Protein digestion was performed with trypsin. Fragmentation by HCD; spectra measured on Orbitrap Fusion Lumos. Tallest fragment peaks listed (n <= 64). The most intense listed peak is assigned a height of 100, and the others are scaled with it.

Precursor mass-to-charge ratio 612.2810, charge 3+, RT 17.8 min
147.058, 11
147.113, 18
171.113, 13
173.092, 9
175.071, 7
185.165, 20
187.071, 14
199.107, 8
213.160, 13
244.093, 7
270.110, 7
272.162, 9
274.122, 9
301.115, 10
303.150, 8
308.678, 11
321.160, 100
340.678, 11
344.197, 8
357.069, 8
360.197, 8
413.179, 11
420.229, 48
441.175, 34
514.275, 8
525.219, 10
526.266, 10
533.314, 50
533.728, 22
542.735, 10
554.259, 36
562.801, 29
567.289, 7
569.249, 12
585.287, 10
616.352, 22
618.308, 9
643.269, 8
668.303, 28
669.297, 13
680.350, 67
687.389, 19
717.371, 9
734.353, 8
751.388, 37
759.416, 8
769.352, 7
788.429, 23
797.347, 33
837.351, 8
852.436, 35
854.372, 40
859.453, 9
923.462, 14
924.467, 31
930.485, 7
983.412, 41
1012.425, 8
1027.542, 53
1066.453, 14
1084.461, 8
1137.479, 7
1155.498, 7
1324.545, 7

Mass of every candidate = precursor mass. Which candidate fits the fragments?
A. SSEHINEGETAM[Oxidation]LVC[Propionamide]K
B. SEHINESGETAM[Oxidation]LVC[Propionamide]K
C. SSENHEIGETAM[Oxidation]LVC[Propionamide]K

It is A, SSEHINEGETAM[Oxidation]LVC[Propionamide]K. Matches among the b and y ions: 18 for A, 14 for B and 15 for C.

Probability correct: 90%
Peak assignments: y1 = 147.113, y2 = 321.160, y3 = 420.229, y4 = 533.314, y5 = 680.350, y5++ = 340.678, y6 = 751.388, y7 = 852.436, b2 = 175.071, b4 = 441.175, b5 = 554.259, b6 = 668.303, b7 = 797.347, b8 = 854.372, b9 = 983.412, b10 = 1084.461, b10++ = 542.735, b11 = 1155.498, y2-H2O = 303.150, y5-CH4SO = 616.352, y5-CH4SO++ = 308.678, y6-CH4SO = 687.389, y6-NH3 = 734.353, b10-H2O = 1066.453, b10-H2O++ = 533.728, b11-H2O = 1137.479, b11-H2O++ = 569.249, a4 = 413.179, a5 = 526.266, a7 = 769.352, int(TA) = 173.092, int(LV-CO) = 185.165, int(EG) = 187.071, int(LV) = 213.160, int(NE) = 244.093, int(VC[Propionamide]) = 274.122, int(NEG) = 301.115, int(M[Oxidation]LV) = 360.197